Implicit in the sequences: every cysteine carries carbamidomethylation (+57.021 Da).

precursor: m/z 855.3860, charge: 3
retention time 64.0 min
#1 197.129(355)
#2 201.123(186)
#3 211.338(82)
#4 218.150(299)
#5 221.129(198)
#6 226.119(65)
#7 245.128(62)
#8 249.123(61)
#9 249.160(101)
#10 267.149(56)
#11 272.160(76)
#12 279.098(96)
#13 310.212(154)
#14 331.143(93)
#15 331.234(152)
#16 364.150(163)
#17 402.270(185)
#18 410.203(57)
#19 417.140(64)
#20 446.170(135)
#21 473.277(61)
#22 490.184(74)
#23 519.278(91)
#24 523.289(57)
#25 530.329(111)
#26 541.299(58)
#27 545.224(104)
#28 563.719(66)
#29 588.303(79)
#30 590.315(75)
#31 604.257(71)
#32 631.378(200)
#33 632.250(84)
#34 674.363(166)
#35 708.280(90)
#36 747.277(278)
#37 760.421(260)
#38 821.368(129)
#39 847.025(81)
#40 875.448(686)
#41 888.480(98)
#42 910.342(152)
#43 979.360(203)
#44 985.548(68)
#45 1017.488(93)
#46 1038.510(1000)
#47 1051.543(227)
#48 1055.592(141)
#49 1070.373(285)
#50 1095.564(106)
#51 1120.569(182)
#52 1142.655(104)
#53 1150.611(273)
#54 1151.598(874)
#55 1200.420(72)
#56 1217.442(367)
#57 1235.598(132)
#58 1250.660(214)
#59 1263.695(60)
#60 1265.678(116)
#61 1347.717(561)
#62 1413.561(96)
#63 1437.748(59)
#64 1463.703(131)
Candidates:
* MAQDWDYCFPVLYDETQAIAK, 0.99
Modifications: only the fixed ones
Chemical formula: C116H166N26O36S2
Monoisotopic mass: 2563.1399 Da
Precursor mass error: -1.5 ppm
Bonds covered: 17 of 20
Observed mass: 2563.136 Da
Order taken from the database: M1-Q3, A20-K21
Peak annotations: 197.129 -> internal-PV, 201.123 -> y2-NH3, 218.150 -> y2, 245.128 -> internal-FP, 279.098 -> internal-DY, 310.212 -> internal-PVL, 331.143 -> b3, 331.234 -> y3, 402.270 -> y4, 417.140 -> internal-DWD, 446.170 -> b4, 473.277 -> internal-PVLY, 530.329 -> y5, 588.303 -> internal-PVLYD, 604.257 -> a5, 631.378 -> y6, 632.250 -> b5, 674.363 -> y12^2+, 747.277 -> b6, 760.421 -> y7, 875.448 -> y8, 910.342 -> b7, 1038.510 -> y9, 1070.373 -> b8, 1151.598 -> y10, 1200.420 -> b9-NH3, 1217.442 -> b9, 1250.660 -> y11, 1347.717 -> y12, 1413.561 -> b11

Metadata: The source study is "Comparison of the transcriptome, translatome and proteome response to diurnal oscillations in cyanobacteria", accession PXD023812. The sample was sourced from Synechocystis sp. PCC 6803 substr. GT-I. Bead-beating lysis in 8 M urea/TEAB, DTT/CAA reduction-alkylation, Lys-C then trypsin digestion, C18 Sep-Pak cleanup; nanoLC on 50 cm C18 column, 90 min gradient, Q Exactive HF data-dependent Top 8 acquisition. Experimental condition: strain: PCC 6803 substrain GT-I; material: cells; medium: BG-11; setting: turbidostat photobioreactor, artificial day-night light regime, 7% CO2. Proteolysis: trypsin. Acquisition: HCD on Q Exactive HF.